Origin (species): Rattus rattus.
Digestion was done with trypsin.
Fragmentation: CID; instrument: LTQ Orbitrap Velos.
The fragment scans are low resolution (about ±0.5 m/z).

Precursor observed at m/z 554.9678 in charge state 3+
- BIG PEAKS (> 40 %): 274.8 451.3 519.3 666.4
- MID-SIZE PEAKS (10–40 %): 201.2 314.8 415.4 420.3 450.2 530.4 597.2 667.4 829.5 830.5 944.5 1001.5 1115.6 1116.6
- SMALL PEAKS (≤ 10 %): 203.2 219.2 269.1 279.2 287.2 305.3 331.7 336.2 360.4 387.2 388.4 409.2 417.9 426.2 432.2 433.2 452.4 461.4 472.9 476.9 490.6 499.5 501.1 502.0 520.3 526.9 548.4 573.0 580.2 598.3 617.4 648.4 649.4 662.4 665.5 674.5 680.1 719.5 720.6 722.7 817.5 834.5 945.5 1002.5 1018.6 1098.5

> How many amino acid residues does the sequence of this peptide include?
Length: 9 residues.

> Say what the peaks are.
{"y2^2": 274.8, "y3^2": 331.7, "y4^2": 360.4, "b4^2": 415.4, "y5^2": 417.9, "b1": 420.3, "y1": 451.3, "y1 M+1": 452.4, "b5^2": 472.9, "y6^2": 499.5, "b2": 519.3, "b2 M+1": 520.3, "y2-H2O": 530.4, "y2": 548.4, "y7^2": 573.0, "b3-H2O": 648.4, "y3": 662.4, "b3": 666.4, "b3 M+1": 667.4, "y4": 719.5, "y4 M+1": 720.6, "y5-NH3": 817.5, "b4": 829.5, "b4 M+1": 830.5, "y5": 834.5, "b5": 944.5, "b5 M+1": 945.5, "b6": 1001.5, "b6 M+1": 1002.5, "b7-NH3": 1098.5, "b7": 1115.6, "b7 M+1": 1116.6}

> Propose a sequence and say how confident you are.
#1 [iTRAQ8plex]-DVFYDGNPK[iTRAQ8plex] (prob. 99%)